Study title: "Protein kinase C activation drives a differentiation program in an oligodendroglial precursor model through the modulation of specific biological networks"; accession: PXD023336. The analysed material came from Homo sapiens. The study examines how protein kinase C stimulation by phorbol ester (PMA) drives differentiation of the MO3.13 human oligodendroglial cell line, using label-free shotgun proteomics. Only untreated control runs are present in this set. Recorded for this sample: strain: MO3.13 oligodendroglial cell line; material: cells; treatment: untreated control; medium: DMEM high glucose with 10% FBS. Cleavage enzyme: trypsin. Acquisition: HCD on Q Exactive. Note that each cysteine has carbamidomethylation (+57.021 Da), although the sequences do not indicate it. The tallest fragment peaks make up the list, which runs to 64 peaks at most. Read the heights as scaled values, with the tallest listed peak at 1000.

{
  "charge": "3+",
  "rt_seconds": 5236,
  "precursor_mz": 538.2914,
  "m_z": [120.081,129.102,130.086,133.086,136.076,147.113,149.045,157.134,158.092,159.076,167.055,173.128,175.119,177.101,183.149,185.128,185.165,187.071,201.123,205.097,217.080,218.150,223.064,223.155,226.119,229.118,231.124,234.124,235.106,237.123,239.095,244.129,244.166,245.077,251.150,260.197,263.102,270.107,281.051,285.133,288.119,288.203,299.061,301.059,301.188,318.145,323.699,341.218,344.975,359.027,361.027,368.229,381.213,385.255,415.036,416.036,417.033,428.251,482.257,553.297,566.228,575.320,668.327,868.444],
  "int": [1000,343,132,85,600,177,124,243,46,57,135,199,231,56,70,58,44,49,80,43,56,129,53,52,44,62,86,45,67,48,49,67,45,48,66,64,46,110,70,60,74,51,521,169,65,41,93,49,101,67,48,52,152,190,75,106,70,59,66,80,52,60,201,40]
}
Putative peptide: ALKDFVASIDATYAK [99%]
Formula: C74H117N17O23
Calculated mass: 1611.8508 Da
Mass error: +1.0 ppm
Intensity explained: 53%
Protein match: DNA replication licensing factor MCM3 (MCM3, P25205)
Labelled peaks:
120.081 immonium F
136.076 immonium Y
129.102 y1-H2O
157.134 a2
668.327 y6
147.113 y1
381.213 y3
130.086 y1-NH3
218.150 y2
270.107 int DAT-H2O
201.123 y2-NH3
553.297 y5
288.119 int DAT
235.106 int YA
244.129 int KD
482.257 y4
229.118 int ID
575.320 b5
428.251 b4
185.128 b2
159.076 int AS
187.071 int DA
263.102 int DF
868.444 y8